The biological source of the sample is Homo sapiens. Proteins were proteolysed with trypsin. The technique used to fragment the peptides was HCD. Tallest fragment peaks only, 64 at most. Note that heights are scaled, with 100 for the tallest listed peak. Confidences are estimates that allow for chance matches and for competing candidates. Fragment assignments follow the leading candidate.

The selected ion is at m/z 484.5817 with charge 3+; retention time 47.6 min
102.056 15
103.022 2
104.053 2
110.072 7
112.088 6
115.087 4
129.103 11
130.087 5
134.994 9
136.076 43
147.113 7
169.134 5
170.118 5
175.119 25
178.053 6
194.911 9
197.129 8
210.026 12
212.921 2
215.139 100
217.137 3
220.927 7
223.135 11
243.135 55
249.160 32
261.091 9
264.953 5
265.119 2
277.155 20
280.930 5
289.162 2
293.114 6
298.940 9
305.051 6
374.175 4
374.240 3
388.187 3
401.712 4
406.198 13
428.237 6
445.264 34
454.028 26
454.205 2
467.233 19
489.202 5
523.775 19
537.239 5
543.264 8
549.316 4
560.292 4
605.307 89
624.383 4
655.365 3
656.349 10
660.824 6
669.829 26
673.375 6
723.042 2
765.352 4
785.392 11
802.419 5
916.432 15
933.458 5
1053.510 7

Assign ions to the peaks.
102.056 E immonium; 104.053 M immonium; 112.088 R-NH3 immonium; 136.076 Y immonium; 175.119 y_1; 215.139 a_2; 223.135 y_4^2+; 243.135 b_2; 249.160 internal-YL-CO; 261.091 internal-ME; 265.119 internal-EY-CO; 277.155 internal-YL; 293.114 internal-EY; 374.175 internal-LME; 388.187 b_3-H2O; 401.712 y_7^2+; 406.198 b_3; 428.237 y_4-NH3; 445.264 y_4; 467.233 y_8^2+; 489.202 internal-MELD; 523.775 y_9^2+; 537.239 internal-EYLM; 543.264 y_5-NH3; 560.292 y_5; 605.307 y_10^2+; 655.365 y_6-H2O; 656.349 y_6-NH3; 660.824 y_11-H2O^2+; 669.829 y_11^2+; 673.375 y_6; 785.392 y_7-NH3; 802.419 y_7; 916.432 y_8-NH3; 933.458 y_8

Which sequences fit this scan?
1. LEYLMELDGGRR: high

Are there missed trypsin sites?
Cleavage was missed after R11, for a total of 1.

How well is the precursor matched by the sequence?
We calculate m/z 484.5819, so the error is -0.4 ppm.